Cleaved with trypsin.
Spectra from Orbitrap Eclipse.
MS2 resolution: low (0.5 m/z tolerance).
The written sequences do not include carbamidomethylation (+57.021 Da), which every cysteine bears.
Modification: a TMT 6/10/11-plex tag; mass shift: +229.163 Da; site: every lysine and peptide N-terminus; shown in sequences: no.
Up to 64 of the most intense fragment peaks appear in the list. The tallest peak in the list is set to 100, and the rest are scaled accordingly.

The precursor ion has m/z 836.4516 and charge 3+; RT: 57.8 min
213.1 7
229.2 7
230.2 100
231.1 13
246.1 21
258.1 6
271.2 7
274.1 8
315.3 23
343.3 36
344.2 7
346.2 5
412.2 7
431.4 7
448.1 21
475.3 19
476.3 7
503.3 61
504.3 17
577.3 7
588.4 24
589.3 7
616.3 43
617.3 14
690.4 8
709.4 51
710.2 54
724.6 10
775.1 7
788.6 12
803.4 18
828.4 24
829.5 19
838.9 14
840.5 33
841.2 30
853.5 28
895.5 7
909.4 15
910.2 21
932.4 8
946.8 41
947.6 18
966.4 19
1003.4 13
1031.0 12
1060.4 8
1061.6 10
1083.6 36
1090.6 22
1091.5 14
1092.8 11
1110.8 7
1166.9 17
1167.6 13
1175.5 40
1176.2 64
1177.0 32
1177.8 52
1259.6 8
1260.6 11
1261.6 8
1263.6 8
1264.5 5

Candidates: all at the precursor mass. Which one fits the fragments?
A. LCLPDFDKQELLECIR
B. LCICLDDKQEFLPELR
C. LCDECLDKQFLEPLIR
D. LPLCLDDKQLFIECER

Answer: A

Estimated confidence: 0.99
Peaks accounted for: 503.3 (b2), 709.4 (y9(2+)), 616.3 (b3), 946.8 (y13(2+)), 343.3 (b1), 840.5 (y11(2+)), 853.5 (b10(2+)), 588.4 (a3), 828.4 (b5), 315.3 (a1), 1090.6 (b7), 448.1 (y3), 475.3 (a2), 966.4 (b12(2+)), 803.4 (y6), 504.3 (b2+i), 909.4 (b11(2+)), 1091.5 (b7+i), 617.3 (b3+i), 1167.6 (b15(2+)), 1003.4 (y14(2+)), 788.6 (b9(2+)), 1031.0 (b13(2+)), 724.6 (b8(2+)), 1060.4 (y8), 690.4 (y5), 932.4 (y7), 271.2 (y2-17), 577.3 (y4), 1110.8 (b14(2+))